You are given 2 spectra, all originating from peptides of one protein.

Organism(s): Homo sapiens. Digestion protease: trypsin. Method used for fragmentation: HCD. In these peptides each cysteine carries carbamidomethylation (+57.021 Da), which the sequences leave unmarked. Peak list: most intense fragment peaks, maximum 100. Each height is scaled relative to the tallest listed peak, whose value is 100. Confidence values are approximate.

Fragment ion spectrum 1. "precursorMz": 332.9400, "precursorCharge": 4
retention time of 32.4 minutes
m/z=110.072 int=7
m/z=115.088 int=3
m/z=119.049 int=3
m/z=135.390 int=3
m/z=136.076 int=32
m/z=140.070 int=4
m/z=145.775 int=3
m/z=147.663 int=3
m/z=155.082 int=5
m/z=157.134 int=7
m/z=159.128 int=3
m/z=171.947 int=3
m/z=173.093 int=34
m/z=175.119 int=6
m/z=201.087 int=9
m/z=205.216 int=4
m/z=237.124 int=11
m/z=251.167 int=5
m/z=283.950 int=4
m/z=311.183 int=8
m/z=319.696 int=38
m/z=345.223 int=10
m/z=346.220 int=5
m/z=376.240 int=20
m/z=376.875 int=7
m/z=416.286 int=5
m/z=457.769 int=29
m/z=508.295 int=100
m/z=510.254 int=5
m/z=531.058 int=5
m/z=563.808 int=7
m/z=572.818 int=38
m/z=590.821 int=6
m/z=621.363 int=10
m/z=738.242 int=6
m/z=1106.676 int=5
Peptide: LAETYLHRIGR
Reliability: very strong
Identified fragments: 508.295 is y8++; 572.818 is y9++; 319.696 is y5++; 173.093 is AE-CO internal; 136.076 is imm(Y); 457.769 is y7++; 376.240 is y6++; 345.223 is y3+; 621.363 is y5-NH3+; 201.087 is AE internal; 311.183 is y5-NH3++; 110.072 is imm(H); 563.808 is y9-H2O++; 157.134 is a2+; 175.119 is y1+; 251.167 is y4++

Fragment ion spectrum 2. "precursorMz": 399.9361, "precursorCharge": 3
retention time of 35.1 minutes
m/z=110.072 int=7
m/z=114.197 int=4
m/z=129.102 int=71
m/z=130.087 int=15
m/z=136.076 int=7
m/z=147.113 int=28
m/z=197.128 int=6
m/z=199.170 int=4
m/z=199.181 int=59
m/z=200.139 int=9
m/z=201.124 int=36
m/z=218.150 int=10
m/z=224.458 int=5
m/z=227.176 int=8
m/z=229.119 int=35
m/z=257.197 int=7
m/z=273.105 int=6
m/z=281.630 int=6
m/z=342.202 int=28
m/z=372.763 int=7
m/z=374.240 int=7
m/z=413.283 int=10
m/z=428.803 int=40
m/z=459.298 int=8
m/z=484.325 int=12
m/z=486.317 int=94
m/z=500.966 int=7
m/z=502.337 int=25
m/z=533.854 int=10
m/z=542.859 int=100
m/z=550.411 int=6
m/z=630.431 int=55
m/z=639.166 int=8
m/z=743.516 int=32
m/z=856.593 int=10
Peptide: ILDLIKKGVAK
Reliability: very strong
Identified fragments: 542.859 is y10++; 486.317 is y9++; 129.102 is y1-H2O+; 199.181 is a2+; 630.431 is y6+; 428.803 is y8++; 201.124 is y2-NH3+; 229.119 is LD internal; 743.516 is y7+; 147.113 is y1+; 342.202 is b3+; 502.337 is y5+; 130.087 is y1-NH3+; 533.854 is y10-H2O++; 218.150 is y2+; 856.593 is y8+; 200.139 is y2-H2O+; 227.176 is b2+; 374.240 is y4+; 257.197 is KK internal

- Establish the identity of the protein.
  Probable ATP-dependent RNA helicase DDX6 (DDX6, P26196).

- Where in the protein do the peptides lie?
  ILDLIKKGVAK (226-236), LAETYLHRIGR (414-424).

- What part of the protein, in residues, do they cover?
  22 of its 483 residues (5%).